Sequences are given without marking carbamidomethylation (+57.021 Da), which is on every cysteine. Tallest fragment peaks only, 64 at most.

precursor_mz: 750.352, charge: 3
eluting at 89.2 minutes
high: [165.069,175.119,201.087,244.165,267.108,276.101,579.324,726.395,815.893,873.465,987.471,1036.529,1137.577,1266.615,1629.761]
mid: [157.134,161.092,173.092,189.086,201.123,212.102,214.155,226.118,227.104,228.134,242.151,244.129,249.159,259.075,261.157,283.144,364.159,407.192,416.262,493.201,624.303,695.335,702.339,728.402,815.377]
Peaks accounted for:
- 175.119: y1
- 416.262: y3
- 579.324: y4
- 726.395: y5
- 873.465: y6
- 1036.529: y7
- 1137.577: y8
- 1266.615: y9
- 702.339: y10++
- 1629.761: y12
- 815.377: y12++
- 987.471: y16++
- 276.101: b2
- 212.102: b2-CH4SO
- 259.075: b2-NH3
- 201.123: SL internal
- 214.155: LQ-CO internal
- 227.104: PE internal
- 242.151: LQ internal
- 267.108: EH internal
- 364.159: PEH internal
- 493.201: PEHE internal
Ranking: {"M[+15.9949]QGSSLPEHETYFFYLQR": "99%"}
Mods: oxidation on M1; Monoisotopic mass: 2248.0259 Da; Bond coverage: 11 of 17; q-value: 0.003; Protein: Nitrite oxidoreductase beta subunit (nxrB, U6BKS5); Precursor neutral mass: 2248.034 Da; Residues whose order the peaks leave open: M1-Q2, G3-L6, P7-E8, L16-Q17

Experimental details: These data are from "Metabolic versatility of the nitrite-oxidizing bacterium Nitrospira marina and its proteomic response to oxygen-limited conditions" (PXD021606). The sample was prepared from Nitrospira marina Nb-295. Conditions of this sample: strain: Nb-295; material: cells. Proteolysis was carried out with trypsin. Acquisition instrument: Q Exactive.